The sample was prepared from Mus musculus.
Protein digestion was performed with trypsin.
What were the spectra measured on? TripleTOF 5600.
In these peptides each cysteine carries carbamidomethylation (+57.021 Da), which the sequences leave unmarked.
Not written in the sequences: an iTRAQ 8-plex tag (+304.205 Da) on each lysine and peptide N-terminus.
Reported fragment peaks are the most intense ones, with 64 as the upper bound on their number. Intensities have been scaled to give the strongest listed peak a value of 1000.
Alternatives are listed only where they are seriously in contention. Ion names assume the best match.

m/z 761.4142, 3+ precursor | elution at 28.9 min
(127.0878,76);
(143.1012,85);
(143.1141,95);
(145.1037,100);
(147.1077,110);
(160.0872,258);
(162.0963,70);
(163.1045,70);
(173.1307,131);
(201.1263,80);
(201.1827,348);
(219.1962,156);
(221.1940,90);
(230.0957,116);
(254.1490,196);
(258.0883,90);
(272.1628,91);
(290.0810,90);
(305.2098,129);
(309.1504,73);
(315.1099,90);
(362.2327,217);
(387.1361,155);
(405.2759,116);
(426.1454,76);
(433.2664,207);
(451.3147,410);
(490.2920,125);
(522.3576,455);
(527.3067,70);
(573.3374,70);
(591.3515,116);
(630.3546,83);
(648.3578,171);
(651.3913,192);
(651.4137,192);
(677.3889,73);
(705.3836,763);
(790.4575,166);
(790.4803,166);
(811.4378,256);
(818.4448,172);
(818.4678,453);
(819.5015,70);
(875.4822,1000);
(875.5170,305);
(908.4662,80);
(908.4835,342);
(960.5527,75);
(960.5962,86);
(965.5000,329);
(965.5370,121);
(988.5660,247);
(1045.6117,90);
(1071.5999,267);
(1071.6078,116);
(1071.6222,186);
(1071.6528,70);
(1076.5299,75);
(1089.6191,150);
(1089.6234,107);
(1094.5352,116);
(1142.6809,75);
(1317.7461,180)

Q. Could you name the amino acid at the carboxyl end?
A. Lysine, i.e. K.

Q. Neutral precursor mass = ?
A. 2281.221 Da, which is the difference m/z − 1.00728 multiplied by 3.

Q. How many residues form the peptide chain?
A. Its length is 18 residues.

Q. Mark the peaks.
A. 875.4822 b(8); 705.3836 b(6); 522.3576 y(2); 818.4678 b(7); 451.3147 y(1); 908.4835 y(5); 965.5000 y(6); 811.4378 y(4); 988.5660 b(9); 362.2327 b(1); 433.2664 b(2); 651.3913 y(3); 1317.7461 b(12); 648.3578 b(5); 1089.6191 b(10); 305.2098 tag ion; 490.2920 b(3); 591.3515 b(4); 230.0957 int PC-CO; 405.2759 a(2); 1094.5352 y(7); 1071.6078 b(10)-H2O; 258.0883 int PC; 315.1099 int GPC; 290.0810 int CE; 630.3546 b(5)-H2O; 1076.5299 y(7)-H2O; 677.3889 a(6); 573.3374 b(4)-H2O

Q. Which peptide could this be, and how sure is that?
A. GAGTGGLGLTVEGPCEAK
Est. probability: 99%

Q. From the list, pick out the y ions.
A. y1, y2, y3, y4, y5, y6 and y7.